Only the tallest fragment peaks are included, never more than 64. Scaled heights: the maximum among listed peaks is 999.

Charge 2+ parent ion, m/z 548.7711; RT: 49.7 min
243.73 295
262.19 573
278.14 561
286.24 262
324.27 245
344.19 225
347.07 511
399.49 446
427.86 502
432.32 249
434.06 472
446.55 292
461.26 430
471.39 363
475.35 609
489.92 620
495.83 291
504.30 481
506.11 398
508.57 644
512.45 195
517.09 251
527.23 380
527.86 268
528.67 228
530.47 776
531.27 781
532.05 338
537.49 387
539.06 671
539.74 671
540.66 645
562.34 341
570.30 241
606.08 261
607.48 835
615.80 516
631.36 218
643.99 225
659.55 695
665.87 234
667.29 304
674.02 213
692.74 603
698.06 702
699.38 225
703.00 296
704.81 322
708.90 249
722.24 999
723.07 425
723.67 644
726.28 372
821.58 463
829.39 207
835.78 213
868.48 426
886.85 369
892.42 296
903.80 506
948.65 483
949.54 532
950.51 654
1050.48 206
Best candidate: FGGLDM(ox)LAEK
Probability correct: 0.99
Also possible: -
Explained intensity: 24%
Backbone bonds with an ion: 8 of 9
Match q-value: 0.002
Precursor neutral mass: 1095.528 Da
Specificity: one end was not made by the enzyme
Annotation: 262.19 = b3; 347.07 = y3; 475.35 = y9++; 539.74 = precursor-H2O++; 607.48 = y5; 722.24 = y6; 723.07 = y6 iso1; 821.58 = b8; 892.42 = y8; 949.54 = y9; 950.51 = b9

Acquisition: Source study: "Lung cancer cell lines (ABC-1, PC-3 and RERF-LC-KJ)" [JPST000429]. The sample was prepared from Homo sapiens. Digestion: trypsin. The instrument in this experiment was LTQ Orbitrap; ions were fragmented by CID. Fragment m/z values are accurate only to about 0.5.